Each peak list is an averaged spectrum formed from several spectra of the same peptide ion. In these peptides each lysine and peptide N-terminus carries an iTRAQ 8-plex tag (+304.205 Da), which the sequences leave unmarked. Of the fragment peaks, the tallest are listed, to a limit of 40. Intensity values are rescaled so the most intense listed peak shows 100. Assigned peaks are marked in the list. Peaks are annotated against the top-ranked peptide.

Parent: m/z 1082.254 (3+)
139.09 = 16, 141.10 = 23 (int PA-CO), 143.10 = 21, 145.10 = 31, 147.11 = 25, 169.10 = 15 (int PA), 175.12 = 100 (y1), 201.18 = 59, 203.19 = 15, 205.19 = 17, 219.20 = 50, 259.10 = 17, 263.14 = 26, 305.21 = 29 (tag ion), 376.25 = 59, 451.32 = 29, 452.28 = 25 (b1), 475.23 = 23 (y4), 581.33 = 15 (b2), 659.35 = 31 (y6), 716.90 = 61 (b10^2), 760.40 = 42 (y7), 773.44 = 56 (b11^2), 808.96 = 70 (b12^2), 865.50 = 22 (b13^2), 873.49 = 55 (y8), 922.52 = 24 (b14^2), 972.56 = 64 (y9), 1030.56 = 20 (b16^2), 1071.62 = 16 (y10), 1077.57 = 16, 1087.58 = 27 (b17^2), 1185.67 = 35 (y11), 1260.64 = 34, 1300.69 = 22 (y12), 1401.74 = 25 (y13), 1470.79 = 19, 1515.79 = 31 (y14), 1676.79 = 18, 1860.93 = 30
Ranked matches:
- FETERPSLPAIALNTDNVVLTAIANDR (99%)
Mods: only the fixed ones; Residues whose order the peaks leave open: T3-A10, A22-I23, A24-D26

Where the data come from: The sample originates from Escherichia coli. Fragmentation: HCD.